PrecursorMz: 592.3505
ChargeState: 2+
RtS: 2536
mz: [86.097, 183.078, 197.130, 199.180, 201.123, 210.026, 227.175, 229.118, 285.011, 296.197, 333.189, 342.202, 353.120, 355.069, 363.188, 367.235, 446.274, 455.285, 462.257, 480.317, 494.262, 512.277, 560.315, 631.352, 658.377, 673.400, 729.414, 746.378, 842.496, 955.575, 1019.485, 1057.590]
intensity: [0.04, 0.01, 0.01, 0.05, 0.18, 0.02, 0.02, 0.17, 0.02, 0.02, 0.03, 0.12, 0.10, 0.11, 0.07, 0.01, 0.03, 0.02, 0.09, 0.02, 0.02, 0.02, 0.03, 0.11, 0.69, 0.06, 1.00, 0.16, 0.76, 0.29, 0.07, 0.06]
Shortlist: {"DIIIAPVVSEK": "almost certain"}
Modified residues: none | Matched intensity: 80% | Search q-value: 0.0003 | Protein match: Large ribosomal subunit protein uL23 (rplW, A0AAI8ZK91)
Matched peaks: imm(L/I) at 86.10, internal PV at 197.13, internal II-28 at 199.18, a(2) at 201.12, internal II at 227.18, b(2) at 229.12, internal PVV at 296.20, b(3) at 342.20, y(3) at 363.19, internal APVV at 367.24, b(4) at 455.29, y(4) at 462.26, y(6) at 658.38, y(7) at 729.41, y(8) at 842.50, y(9) at 955.58

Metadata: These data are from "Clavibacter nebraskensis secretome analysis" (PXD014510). Taxonomy: Clavibacter nebraskensis NCPPB 2581. Cells removed by centrifugation and filtration; filtrate concentrated (10 kDa), TCA-acetone precipitation, reduction, alkylation, dialysis, trypsin digestion, C18 desalting; nanoLC (C18, 120 min gradient) Q Exactive. Recorded for this sample: material: bacterial secretome; strain: DOAB232 (weakly aggressive); medium: tomato xylem sap (non-host). Proteins were digested with trypsin. Instrument: Q Exactive.